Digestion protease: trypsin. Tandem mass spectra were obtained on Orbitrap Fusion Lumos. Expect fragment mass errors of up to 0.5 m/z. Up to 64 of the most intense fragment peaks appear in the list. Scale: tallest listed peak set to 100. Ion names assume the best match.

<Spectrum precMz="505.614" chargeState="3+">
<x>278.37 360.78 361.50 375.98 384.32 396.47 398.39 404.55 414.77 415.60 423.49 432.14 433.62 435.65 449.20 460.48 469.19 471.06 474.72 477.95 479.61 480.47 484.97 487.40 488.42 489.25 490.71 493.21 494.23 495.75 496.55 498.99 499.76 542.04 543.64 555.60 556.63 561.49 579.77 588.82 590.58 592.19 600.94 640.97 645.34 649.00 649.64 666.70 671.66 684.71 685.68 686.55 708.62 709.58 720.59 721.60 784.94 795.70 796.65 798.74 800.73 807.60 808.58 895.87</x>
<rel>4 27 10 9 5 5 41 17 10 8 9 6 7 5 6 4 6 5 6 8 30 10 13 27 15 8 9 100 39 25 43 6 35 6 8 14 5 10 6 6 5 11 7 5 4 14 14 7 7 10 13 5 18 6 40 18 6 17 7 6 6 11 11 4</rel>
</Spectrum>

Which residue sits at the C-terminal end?
K (lysine).

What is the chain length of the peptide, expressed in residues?
Peptide length = 13 residues.

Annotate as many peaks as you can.
  720.59 y6
  360.78 y6²⁺
  807.60 y7 +S
  404.55 y7²⁺
  477.95 y8²⁺ +F
  460.48 b4
  561.49 b5 +T
  708.62 b6 +F
  795.70 b7 +S
  398.39 b7²⁺
  499.76 parent-H2O³⁺
  709.58 b6+i
  721.60 y6+i
  796.65 b7+i

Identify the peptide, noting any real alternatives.
  KFAITFSPEFVTK 0.95

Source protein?
CHCH domain-containing protein (SELMODRAFT_411818, D8RJ47), residues 6 to 18 (shared; other genes: 1).

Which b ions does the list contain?
b4, b5, b6 and b7.

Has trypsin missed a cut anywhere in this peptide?
The count is 1, after K1.